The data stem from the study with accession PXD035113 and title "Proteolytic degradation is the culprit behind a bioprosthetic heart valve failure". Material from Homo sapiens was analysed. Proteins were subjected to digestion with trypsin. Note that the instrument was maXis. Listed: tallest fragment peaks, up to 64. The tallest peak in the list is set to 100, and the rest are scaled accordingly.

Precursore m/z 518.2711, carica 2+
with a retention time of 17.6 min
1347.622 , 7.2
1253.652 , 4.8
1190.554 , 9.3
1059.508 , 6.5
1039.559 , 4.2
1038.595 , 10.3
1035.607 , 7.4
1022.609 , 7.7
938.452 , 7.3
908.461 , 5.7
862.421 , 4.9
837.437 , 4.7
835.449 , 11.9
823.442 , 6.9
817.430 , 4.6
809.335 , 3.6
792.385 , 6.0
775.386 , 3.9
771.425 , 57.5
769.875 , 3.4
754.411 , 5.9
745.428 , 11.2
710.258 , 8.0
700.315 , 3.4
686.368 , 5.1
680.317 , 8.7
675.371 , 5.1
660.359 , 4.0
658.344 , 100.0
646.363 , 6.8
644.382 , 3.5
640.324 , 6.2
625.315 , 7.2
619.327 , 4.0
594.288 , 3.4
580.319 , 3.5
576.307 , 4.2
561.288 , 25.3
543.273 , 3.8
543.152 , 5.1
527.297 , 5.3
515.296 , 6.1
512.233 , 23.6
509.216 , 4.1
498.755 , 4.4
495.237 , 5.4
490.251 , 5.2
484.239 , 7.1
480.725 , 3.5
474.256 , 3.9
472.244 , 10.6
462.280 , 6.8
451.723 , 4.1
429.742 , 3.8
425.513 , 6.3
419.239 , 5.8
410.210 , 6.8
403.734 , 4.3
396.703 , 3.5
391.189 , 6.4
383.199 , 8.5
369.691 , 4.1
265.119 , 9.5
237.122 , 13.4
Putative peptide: TYLPAVDEK [0.99]
Modified residues: none
Calculated mass: 1034.5284 Da
Bonds covered: 4 of 8
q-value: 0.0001
Taxon: Homo sapiens
Neutral mass: 1034.528 Da
Marked peaks:
  490.251 y4
  561.288 y5
  658.344 y6
  771.425 y7
  265.119 b2
  472.244 y4-H2O
  543.273 y5-H2O
  237.122 a2
  512.233 int(PAVDE)